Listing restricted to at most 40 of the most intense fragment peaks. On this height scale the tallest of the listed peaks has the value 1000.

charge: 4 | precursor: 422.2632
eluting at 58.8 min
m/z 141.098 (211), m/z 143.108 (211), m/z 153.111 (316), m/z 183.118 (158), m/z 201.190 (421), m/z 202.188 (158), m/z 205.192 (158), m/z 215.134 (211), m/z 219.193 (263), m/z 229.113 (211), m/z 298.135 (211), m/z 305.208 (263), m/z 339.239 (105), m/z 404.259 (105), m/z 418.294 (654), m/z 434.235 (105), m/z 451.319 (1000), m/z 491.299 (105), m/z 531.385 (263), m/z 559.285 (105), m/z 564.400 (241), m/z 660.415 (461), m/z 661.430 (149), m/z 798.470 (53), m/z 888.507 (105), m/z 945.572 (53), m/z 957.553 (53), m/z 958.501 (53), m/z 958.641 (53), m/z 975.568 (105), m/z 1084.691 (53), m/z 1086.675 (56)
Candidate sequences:
#1 (+304.21)-LLELDSFLK(+304.21) | 0.99
Modifications: an iTRAQ 8-plex tag on the N-terminus and an iTRAQ 8-plex tag on K9; Elemental formula: C65[13C]14H132N16[15N]2O21; Theoretical neutral mass: 1685.0225 Da; Mass error: +0.7 ppm; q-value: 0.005; Protein match: Proteasome activator complex subunit 3 (PSME3, P61289); Protein positions: 38-46
Peak annotations: 451.319 (y1), 418.294 (b1), 660.415 (b3), 531.385 (b2), 564.400 (y2), 975.568 (b6), 957.553 (b6-18)

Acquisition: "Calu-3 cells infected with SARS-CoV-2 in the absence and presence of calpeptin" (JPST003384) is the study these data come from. The sample was sourced from Homo sapiens. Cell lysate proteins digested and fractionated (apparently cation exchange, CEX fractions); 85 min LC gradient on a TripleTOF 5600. Experimental condition: strain: Calu-3; material: cells. Enzyme: trypsin. Measurements were performed with TripleTOF 5600 as the instrument.